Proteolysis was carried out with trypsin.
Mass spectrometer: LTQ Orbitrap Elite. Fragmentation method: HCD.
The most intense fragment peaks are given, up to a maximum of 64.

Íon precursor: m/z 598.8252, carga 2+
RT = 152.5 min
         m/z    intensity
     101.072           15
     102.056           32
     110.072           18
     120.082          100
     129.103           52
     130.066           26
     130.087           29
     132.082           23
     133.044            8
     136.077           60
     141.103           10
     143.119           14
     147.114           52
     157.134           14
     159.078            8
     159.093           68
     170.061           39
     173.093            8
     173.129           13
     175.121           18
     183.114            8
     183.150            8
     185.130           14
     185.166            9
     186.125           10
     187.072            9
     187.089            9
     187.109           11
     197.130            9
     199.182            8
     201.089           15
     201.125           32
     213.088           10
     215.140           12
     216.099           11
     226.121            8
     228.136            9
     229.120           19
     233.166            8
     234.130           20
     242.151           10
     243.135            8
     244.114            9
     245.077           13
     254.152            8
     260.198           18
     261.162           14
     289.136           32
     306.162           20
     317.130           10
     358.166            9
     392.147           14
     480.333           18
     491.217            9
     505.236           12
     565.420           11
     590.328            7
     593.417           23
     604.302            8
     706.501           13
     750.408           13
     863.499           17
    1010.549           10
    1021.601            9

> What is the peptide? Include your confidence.
* WFLDEFVIK (0.99)

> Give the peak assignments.
imm. E = 102.06, imm. F = 120.08, y1-H2O = 129.10, y1-NH3 = 130.09, y1 = 147.11, imm. W = 159.09, y2 = 260.20, a2 = 306.16, int LDE = 358.17, int DEF = 392.15, int DEFV = 491.22, int FLDE = 505.24, y6 = 750.41, y7 = 863.50

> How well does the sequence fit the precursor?
Error in ppm: +6.8 (calculated m/z 598.8211).

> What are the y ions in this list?
y1, y2, y6 and y7.

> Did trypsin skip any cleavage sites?
There are none.